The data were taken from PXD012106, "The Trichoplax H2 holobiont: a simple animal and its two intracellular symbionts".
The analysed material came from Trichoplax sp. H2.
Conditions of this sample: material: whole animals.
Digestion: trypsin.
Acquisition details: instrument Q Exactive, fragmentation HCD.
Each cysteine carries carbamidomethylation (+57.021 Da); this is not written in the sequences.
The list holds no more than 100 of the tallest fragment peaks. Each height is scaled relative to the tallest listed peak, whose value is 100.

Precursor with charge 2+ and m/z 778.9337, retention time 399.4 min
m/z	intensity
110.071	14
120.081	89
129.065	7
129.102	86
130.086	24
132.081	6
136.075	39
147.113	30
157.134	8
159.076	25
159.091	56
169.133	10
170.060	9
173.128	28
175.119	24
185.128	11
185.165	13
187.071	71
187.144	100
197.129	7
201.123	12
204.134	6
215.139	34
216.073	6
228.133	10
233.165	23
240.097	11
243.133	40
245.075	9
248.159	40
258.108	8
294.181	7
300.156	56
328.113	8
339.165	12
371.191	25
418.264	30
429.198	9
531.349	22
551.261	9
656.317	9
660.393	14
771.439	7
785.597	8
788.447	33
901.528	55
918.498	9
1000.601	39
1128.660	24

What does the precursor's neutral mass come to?
Taking the proton mass 1.00728 off the m/z and then multiplying by 2 gives 1555.853 Da.

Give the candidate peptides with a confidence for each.
DALEQVIQELGITK
ID confidence: 99%
Could also be: nothing close

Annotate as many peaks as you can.
y1-H2O: 129.102
b2: 187.071
b3: 300.156
y8: 901.528
y2: 248.159
y9: 1000.601
y7: 788.447
y4: 418.264
y1: 147.113
int(LEQ): 371.191
a2: 159.076
y10: 1128.660
y1-NH3: 130.086
y5: 531.349
y6: 660.393
b4: 429.198
b6: 656.317

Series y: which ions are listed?
y1, y2, y4, y5, y6, y7, y8, y9 and y10.

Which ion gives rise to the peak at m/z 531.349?
The peak at m/z 531.349 is the ion y5, which here means the last 5 residues (LGITK), charge 1+.

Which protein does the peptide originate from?
GCS light chain (TRIADDRAFT_63651, B3RP58, Trichoplax adhaerens), residues 97 to 110.

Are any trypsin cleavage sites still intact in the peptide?
Zero.